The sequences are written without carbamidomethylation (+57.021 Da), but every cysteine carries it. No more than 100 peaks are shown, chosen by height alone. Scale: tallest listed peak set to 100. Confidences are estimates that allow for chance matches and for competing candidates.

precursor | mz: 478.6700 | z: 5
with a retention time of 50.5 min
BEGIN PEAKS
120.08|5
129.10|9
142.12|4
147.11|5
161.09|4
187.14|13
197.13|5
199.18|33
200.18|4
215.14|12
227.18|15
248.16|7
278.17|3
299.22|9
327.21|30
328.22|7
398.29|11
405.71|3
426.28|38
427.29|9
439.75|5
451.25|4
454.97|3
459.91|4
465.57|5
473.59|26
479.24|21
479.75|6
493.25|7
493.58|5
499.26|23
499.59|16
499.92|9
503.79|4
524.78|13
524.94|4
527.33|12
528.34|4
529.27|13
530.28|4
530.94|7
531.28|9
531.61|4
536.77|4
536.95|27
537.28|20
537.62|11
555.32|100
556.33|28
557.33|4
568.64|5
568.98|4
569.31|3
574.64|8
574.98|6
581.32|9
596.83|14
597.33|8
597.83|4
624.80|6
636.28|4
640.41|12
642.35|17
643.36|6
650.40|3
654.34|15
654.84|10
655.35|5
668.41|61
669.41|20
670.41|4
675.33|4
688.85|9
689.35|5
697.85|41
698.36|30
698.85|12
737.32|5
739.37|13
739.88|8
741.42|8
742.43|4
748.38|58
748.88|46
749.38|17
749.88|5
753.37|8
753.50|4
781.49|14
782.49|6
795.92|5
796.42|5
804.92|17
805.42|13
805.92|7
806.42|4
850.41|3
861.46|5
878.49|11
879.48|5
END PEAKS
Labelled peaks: y1-H2O at 129.10; y1 at 147.11; internal LT-CO at 187.14; internal LT-H2O at 197.13; internal LL-CO at 199.18; internal LL-CO M+1 at 200.18; internal LT at 215.14; internal LL at 227.18; y2 at 248.16; b5++ at 278.17; a3 at 299.22; b3 at 327.21; b3 M+1 at 328.22; a4 at 398.29; b4 at 426.28; b4 M+1 at 427.29; y8++ at 439.75; y13+++ at 465.57; y14+++ at 499.26; y14+++ M+1 at 499.59; y14+++ M+2 at 499.92; y9++ at 503.79; a5 at 527.33; a5 M+1 at 528.34; y5 at 529.27; y5 M+1 at 530.28; y15+++ at 536.95; y15+++ M+1 at 537.28; y15+++ M+2 at 537.62; b5 at 555.32; b5 M+1 at 556.33; b5 M+2 at 557.33; y16+++ at 574.64; y16+++ M+1 at 574.98; y11++ at 596.83; y11++ M+1 at 597.33; a6 at 640.41; y6 at 642.35; y6 M+1 at 643.36; b6-H2O at 650.40; y12++ at 654.34; y12++ M+1 at 654.84; y12++ M+2 at 655.35; b6 at 668.41; b6 M+1 at 669.41; b6 M+2 at 670.41; y13-H2O++ at 688.85; y13-H2O++ M+1 at 689.35; y13++ at 697.85; y13++ M+1 at 698.36; y13++ M+2 at 698.85; y14-H2O++ at 739.37; y14-H2O++ M+1 at 739.88; y7 at 741.42; y7 M+1 at 742.43; y14++ at 748.38; y14++ M+1 at 748.88; y14++ M+2 at 749.38; y14++ M+3 at 749.88; a7 at 753.50; b7 at 781.49; b7 M+1 at 782.49; y15-H2O++ at 795.92; y15-H2O++ M+1 at 796.42; y15++ at 804.92; y15++ M+1 at 805.42; y15++ M+2 at 805.92; y15++ M+3 at 806.42; y16++ at 861.46; y8 at 878.49; y8 M+1 at 879.48
Matches:
1. RGIVELLLTSDGEKHVLSGHTK, almost certain
Calculated mass: 2388.3125 Da
Precursor error: +0.5 ppm
Cleavages seen: 16 of 21
From protein: Beta-galactosidase-1-like protein 3 (GLB1L3, Q8NCI6)
Taxon: Homo sapiens
Observed mass: 2388.314 Da

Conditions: Species sampled: Homo sapiens. The digestion used trypsin. Dissociation method: HCD.